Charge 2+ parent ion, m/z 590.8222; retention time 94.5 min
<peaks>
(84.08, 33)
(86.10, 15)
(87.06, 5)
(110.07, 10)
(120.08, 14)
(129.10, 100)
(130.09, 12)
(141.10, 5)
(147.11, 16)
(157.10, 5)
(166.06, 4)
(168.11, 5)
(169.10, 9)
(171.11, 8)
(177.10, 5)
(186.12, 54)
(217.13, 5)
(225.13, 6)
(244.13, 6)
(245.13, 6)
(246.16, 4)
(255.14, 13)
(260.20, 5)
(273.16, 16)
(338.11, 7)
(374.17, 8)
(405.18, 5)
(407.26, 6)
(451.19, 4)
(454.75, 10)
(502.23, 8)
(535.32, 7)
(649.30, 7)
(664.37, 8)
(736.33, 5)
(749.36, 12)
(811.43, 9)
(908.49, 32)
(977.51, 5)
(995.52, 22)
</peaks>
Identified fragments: {"y1": 147.11, "y2": 260.20, "y3": 407.26, "y4": 535.32, "y5": 664.37, "y6": 811.43, "y7": 908.49, "y7^2": 454.75, "y8": 995.52, "b2": 186.12, "b3": 273.16, "y1-18": 129.10, "y1-17": 130.09, "y8-18": 977.51, "b2-18": 168.11, "b2-17": 169.10, "b3-18": 255.14, "internal PF-28": 217.13, "internal PF": 245.13, "internal PFE": 374.17, "internal FEQ": 405.18, "internal PFEQ": 502.23, "internal PFEQF": 649.30, "imm. K-17": 84.08, "imm. L/I": 86.10, "imm. F": 120.08}
Hits: {"GKSPFEQFLK": "99%"}
Monoisotopic mass: 1179.6288 Da | Share of listed intensity explained: 83% | Backbone bonds with an ion: 8 of 9 | Measured neutral mass: 1179.630 Da

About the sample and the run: Sample origin: Homo sapiens. The sample: material: colon mucosa biopsy (sigmoid); clinical group: healthy control; method: nanoLC C18, Q Exactive Plus, positive DDA, label-free. Peptides were produced with trypsin as the protease. Peptide fragmentation: HCD.